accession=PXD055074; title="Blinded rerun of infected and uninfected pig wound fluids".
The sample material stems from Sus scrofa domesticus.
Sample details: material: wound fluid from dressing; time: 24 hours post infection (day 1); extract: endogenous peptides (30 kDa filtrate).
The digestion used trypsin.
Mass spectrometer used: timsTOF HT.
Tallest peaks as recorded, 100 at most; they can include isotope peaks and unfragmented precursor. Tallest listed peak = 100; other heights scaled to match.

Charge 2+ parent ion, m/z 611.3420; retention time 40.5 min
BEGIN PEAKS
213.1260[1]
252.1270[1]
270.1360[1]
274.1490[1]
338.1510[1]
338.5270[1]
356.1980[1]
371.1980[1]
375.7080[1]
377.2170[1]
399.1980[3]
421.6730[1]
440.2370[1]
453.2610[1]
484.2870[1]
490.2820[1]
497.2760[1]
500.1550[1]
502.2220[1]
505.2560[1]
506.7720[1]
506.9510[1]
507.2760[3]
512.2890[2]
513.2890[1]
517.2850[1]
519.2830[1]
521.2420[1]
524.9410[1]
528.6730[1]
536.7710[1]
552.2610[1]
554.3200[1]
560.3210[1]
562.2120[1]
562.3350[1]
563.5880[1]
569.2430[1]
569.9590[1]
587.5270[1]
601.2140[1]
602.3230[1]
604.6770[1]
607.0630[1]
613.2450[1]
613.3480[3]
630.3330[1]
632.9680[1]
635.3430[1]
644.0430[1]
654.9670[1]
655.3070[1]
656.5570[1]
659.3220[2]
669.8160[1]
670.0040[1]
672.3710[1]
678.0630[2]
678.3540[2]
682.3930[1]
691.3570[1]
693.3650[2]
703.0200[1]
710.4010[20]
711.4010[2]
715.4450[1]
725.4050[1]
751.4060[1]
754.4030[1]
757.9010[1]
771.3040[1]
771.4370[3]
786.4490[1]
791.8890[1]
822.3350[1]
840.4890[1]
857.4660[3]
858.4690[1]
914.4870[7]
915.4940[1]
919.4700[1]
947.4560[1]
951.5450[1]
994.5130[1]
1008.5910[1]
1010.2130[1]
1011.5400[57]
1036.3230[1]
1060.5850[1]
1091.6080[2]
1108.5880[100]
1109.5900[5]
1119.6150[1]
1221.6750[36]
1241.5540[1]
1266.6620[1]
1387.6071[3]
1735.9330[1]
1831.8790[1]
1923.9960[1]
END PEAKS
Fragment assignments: [(213.1260, "y2 +PP"), (613.3480, "y5 +PRF"), (710.4010, "y6 +P"), (857.4660, "y7 +F"), (914.4870, "y8 +G"), (1011.5400, "y9 +P"), (1108.5880, "y10 +P"), (512.2890, "b5"), (693.3650, "y6-NH3"), (994.5130, "y9-NH3"), (1221.6750, "p"), (513.2890, "b5 M+1"), (711.4010, "y6 M+1"), (858.4690, "y7 M+1"), (915.4940, "y8 M+1"), (1109.5900, "y10 M+1")]
Best candidate: IPPGFPPRFPP (almost certain)
Modifications: none | Calculated mass: 1220.6706 Da | Precursor mass error: -1.0 ppm | Intensity explained: 75% | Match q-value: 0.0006 | Measured neutral mass: 1220.669 Da | Order taken from the database: P7-F9